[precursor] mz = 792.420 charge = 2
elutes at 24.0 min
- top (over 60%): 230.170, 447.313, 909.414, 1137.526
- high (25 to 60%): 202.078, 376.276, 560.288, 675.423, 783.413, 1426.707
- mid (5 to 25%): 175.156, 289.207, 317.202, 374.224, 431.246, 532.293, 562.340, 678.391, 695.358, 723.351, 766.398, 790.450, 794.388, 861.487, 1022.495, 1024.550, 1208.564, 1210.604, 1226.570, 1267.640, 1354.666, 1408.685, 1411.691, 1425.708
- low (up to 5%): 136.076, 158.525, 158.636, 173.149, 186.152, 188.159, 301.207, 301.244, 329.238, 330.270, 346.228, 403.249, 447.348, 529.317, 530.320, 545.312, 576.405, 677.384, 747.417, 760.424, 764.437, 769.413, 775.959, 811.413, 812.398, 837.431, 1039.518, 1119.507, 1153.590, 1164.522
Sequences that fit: {"[TMT6plex]-SGGEYADLDAK[TMT6plex]": "very strong, 99%"}
Molecular formula: C63[13C]8H112N14[15N]2O24; Calculated mass: 1582.8244 Da; Bond coverage: 10 of 10; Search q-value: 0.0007; Neutral mass: 1582.825 Da; Residues whose order the peaks leave open: none
Fragment assignments: 447.313 is y2+, 1137.526 is b9+, 230.170 is tag ion, 909.414 is b7+, 675.423 is y4+, 560.288 is b4+, 376.276 is y1+, 783.413 is precursor-H2O++, 794.388 is b6+, 723.351 is b5+, 562.340 is y3+, 317.202 is b1+, 790.450 is y5+, 1024.550 is y7+, 1267.640 is y10+, 861.487 is y6+, 532.293 is a4+, 1022.495 is b8+, 1208.564 is b10+, 695.358 is a5+, 374.224 is b2+, 431.246 is b3+, 289.207 is a1+, 766.398 is a6+, 1153.590 is y8+, 136.076 is imm. Y, 1119.507 is b9-H2O+, 346.228 is a2+, 545.312 is y3-NH3+, 403.249 is a3+

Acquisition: This one is from Chryseobacterium sp. P567. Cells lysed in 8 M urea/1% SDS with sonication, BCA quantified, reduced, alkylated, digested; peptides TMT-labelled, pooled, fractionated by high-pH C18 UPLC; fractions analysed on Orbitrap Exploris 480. Cleaved with trypsin. Fragmentation: HCD; instrument: Orbitrap Exploris 480.